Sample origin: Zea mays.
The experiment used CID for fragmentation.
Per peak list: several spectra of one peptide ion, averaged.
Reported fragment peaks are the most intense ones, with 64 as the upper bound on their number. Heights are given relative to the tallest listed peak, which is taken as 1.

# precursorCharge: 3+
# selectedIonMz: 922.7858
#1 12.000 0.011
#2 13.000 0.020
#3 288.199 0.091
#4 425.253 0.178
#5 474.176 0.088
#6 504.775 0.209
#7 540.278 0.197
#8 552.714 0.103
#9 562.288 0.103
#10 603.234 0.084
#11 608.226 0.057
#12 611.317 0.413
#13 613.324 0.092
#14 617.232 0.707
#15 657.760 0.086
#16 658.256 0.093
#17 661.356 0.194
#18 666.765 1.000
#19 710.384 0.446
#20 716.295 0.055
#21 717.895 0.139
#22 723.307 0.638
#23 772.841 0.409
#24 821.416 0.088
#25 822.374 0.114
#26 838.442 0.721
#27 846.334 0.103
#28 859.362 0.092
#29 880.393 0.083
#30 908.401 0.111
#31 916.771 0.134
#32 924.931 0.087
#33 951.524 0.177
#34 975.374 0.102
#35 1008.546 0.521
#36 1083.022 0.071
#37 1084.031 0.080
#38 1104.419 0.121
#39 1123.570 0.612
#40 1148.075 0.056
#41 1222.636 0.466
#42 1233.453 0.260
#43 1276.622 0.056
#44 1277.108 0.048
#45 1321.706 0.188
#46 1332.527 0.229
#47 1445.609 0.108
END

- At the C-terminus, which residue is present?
  Arginine, written R.

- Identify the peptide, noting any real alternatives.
  1. SQEEKDEEEEVLVVDGIQVADHLR: 99%

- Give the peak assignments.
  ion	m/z
b11^2+	666.765
y7	838.442
b10^2+	617.232
b12^2+	723.307
y10	1123.570
y9	1008.546
y11	1222.636
y6	710.384
y5	611.317
b13^2+	772.841
b10	1233.453
b11	1332.527
y9^2+	504.775
y4	540.278
y12^2+	661.356
y12	1321.706
y3	425.253
y8	951.524
y13^2+	717.895
precursor-H2O^3+	916.771
b9	1104.419
b14^2+	822.374
b16^2+	908.401
b12	1445.609
b7	846.334
b9^2+	552.714
y10^2+	562.288
b8	975.374
b11-NH3^2+	658.256
y2	288.199
y7-NH3	821.416
b4	474.176
b11-H2O^2+	657.760
y19^2+	1083.022
b10-H2O^2+	608.226